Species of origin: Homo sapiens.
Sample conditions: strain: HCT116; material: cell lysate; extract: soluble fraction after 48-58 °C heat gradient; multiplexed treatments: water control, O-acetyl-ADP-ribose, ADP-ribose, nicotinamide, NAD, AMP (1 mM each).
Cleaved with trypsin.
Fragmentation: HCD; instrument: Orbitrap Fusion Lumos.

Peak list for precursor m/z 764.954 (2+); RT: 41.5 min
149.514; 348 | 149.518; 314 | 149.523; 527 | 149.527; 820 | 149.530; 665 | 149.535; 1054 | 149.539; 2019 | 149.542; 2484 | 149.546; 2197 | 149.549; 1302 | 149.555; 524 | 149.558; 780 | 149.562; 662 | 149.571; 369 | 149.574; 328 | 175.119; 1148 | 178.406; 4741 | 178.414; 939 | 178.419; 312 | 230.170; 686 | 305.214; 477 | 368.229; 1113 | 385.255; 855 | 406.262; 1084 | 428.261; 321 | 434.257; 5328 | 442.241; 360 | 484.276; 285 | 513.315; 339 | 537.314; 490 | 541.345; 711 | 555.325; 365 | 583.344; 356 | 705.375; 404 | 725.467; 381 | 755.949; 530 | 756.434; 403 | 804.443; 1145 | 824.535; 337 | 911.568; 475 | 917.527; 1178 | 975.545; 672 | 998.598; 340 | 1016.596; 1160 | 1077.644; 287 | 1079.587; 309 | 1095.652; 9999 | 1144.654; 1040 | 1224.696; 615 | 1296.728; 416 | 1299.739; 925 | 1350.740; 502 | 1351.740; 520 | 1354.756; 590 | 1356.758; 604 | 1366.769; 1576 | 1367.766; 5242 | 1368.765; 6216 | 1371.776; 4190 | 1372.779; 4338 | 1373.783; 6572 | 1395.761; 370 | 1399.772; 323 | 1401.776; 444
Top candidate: [TMTpro]-EPSSVLVQPLR
Assignment confidence: 0.99
PTMs: a TMTpro tag on the N-terminus | Share of listed intensity explained: 33% | Cleavages seen: 9 of 10 | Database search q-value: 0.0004 | From protein: La-related protein 4 (LARP4, Q71RC2) | Location: 629-639 | Neutral mass: 1527.893 Da | Order not shown by the fragments: P9-L10
Interpreted peaks: y1 = 175.119, tag ion = 305.214, y3-NH3 = 368.229, y3 = 385.255, a1 = 406.262, b1 = 434.257, internal PSSVL = 484.276, y4 = 513.315, internal PSSVLV = 583.344, b4 = 705.375, y6 = 725.467, precursor-H2O(2+) = 755.949, b5 = 804.443, y7 = 824.535, y8 = 911.568, b6 = 917.527, y9 = 998.598, b7 = 1016.596, y10-H2O = 1077.644, y10 = 1095.652, b8 = 1144.654